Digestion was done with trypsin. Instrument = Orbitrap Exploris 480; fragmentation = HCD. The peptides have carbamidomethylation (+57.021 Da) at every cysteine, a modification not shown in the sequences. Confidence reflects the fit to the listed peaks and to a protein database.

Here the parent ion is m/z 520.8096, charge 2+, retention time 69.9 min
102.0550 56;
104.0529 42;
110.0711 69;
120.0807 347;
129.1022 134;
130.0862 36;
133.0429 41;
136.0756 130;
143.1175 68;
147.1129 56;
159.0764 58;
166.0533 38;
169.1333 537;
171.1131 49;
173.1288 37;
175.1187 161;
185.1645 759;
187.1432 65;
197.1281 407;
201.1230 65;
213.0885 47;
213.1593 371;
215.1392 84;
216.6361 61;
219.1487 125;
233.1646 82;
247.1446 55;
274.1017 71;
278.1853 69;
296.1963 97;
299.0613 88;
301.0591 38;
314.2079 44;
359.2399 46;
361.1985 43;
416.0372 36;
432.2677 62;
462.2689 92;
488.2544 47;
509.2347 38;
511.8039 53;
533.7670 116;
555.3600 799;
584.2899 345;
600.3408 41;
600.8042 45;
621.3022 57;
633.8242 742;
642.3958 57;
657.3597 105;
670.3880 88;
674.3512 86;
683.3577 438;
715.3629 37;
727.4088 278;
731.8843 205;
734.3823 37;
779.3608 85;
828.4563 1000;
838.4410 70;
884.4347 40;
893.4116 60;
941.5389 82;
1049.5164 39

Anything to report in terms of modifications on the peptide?
No, there is none to report.

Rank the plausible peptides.
VLTGDPVALR, 99%

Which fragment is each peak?
175.1187 (y1 +R), 359.2399 (y3 +AL), 555.3600 (y5 +PV), 278.1853 (y5^2), 670.3880 (y6 +D), 727.4088 (y7 +G), 828.4563 (y8 +T), 941.5389 (y9 +L), 213.1593 (b2 +VL), 314.2079 (b3 +T), 462.2689 (y9-H2O^2), 296.1963 (b3-H2O), 185.1645 (a2), 511.8039 (prec-H2O^2), 143.1175 (int VA-CO), 159.0764 (int TG), 169.1333 (int PV-CO), 171.1131 (int VA), 187.1432 (int LT-CO), 197.1281 (int PV), 213.0885 (int DP), 215.1392 (int LT), 274.1017 (int TGD)

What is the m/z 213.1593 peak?
For m/z 213.1593, the assignment is b2: the first 2 residues (VL), charge 1+.